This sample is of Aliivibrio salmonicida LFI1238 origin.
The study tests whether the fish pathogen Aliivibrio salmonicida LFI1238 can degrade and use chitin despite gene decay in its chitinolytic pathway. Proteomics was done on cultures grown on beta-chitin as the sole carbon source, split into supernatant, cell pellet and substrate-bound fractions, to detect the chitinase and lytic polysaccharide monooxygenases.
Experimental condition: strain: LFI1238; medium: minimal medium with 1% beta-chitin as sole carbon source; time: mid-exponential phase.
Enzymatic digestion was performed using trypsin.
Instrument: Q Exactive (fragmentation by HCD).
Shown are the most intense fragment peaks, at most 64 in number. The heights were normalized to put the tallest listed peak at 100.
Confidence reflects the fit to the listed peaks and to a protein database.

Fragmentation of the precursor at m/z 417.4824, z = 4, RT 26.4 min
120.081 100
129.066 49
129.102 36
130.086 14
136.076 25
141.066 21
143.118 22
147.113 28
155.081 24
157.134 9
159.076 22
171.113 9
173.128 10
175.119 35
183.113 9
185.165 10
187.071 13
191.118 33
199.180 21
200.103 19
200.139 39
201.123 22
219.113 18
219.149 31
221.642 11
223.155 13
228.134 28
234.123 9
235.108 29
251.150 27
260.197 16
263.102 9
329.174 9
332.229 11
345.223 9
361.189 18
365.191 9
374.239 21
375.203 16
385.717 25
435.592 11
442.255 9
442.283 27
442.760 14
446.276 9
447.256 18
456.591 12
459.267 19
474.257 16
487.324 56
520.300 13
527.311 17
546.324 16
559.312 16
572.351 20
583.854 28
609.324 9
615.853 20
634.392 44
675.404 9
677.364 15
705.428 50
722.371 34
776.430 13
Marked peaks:
159.076  a2
175.119  y1
187.071  b2
219.113  b4 2+
456.591  y11 3+
474.257  y7 2+
527.311  y9-CH4SO 2+
559.312  y9 2+
583.854  y10-CH4SO 2+
615.853  y10 2+
Putative IDs:
- GELHLGILIENM[+15.9949]RR: 90%
Modifications: oxidation on M12
Chemical formula: C71H123N23O21S
Error: +1.2 ppm
Explained intensity: 14%
Bond coverage: 6 of 13
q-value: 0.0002
Protein match: Large ribosomal subunit assembly factor BipA (bipA, B6EGQ8)
Residues: 366-379
Residues whose order the peaks leave open: G1-E2, G6-I7, L8-R13
Further peaks fit a co-eluting peptide: GAAFLNIK, charge 2, m/z 417.25; its peaks: b2 129.066, y1 147.113, b3 200.103, y2 260.197, y3 374.239, y4 487.324, y5 634.392, y6 705.428